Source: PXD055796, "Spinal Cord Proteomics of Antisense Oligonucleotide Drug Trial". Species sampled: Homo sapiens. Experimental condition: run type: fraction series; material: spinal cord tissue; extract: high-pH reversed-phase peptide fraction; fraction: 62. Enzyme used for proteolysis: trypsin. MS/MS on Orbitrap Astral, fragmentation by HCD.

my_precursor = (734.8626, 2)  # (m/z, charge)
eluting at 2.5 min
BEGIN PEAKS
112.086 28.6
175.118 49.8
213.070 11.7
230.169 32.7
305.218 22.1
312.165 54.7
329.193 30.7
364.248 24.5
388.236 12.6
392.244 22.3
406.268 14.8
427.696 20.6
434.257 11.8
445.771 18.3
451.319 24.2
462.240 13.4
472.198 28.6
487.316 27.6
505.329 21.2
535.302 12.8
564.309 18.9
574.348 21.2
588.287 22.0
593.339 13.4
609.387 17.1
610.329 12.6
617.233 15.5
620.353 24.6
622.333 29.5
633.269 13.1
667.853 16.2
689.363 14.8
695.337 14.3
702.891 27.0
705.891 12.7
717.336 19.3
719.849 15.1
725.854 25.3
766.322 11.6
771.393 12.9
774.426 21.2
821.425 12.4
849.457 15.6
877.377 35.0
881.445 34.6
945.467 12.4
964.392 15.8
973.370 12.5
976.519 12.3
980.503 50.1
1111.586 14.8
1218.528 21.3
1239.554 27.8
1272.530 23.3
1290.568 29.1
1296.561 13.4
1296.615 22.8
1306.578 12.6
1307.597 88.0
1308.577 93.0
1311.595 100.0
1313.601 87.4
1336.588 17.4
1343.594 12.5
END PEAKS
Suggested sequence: (+304.21)-SLSC(+57.02)EVC(+57.02)PGR
Conf.: 0.99
Modifications: a TMTpro tag on the N-terminus, carbamidomethylation on C4 and carbamidomethylation on C7; Monoisotopic mass: 1467.7135 Da; Precursor mass error: -1.9 ppm; Matched intensity: 31%; Cleavages seen: 8 of 9; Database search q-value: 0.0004; Taxon: Homo sapiens; Observed mass: 1467.711 Da; Order not shown by the fragments: P8-G9
Explained peaks: 112.086 = immonium R-NH3, 175.118 = y1, 312.165 = y3-NH3, 329.193 = y3, 364.248 = a1, 392.244 = b1, 472.198 = y4-NH3, 487.316 = b2-H2O, 505.329 = b2, 574.348 = b3-H2O, 588.287 = y5, 717.336 = y6, 725.854 = prec-H2O²⁺, 877.377 = y7, 881.445 = b5, 964.392 = y8, 980.503 = b6